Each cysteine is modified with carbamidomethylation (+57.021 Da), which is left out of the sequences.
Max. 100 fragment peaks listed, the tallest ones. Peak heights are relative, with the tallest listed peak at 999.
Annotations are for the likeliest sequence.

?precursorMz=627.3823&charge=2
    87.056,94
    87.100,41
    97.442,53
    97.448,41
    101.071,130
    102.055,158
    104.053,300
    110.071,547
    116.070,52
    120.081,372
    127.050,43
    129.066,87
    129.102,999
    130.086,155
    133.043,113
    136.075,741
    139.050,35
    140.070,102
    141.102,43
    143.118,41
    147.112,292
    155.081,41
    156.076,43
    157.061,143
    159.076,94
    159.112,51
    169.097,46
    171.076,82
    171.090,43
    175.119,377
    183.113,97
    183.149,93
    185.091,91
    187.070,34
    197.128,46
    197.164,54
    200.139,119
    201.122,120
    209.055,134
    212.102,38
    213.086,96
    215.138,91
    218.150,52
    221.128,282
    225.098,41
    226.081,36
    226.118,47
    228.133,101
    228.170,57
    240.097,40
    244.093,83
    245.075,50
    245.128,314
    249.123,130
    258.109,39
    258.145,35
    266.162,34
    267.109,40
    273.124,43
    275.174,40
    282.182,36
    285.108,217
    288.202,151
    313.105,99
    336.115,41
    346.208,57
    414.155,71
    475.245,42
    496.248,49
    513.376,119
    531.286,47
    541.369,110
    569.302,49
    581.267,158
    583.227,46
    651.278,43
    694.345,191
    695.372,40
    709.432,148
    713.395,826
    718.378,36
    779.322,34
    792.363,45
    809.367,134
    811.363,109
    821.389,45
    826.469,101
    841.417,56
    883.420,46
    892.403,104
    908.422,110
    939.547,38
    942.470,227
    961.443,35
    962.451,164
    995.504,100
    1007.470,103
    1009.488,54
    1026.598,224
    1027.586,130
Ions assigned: {"129.10": "y1-H2O", "130.09": "y1-NH3", "147.11": "y1", "200.14": "y2-H2O", "201.12": "y2-NH3", "218.15": "y2", "228.17": "b2", "346.21": "y4", "513.38": "a5", "541.37": "b5", "713.40": "y9", "826.47": "y10", "939.55": "y11", "1026.60": "y12"}
Candidate: KVSLLPGGGVGAAK
Confidence in the match: very high
Monoisotopic mass: 1252.7503 Da
Share of listed intensity explained: 27%
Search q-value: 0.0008
Organism: Mus musculus
Measured neutral mass: 1252.750 Da

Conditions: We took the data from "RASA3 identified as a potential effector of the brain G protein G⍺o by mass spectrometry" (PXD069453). This one is from Mus musculus. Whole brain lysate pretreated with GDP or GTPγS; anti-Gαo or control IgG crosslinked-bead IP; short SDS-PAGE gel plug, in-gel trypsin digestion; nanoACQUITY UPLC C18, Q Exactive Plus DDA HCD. Recorded for this sample: material: whole brain lysate immunoprecipitate; treatment: anti-Gαo IP, GDP; dose: 100 µM nucleotide; extract: gel plug in-gel tryptic digest. Digested with trypsin. Acquisition: HCD on Q Exactive Plus.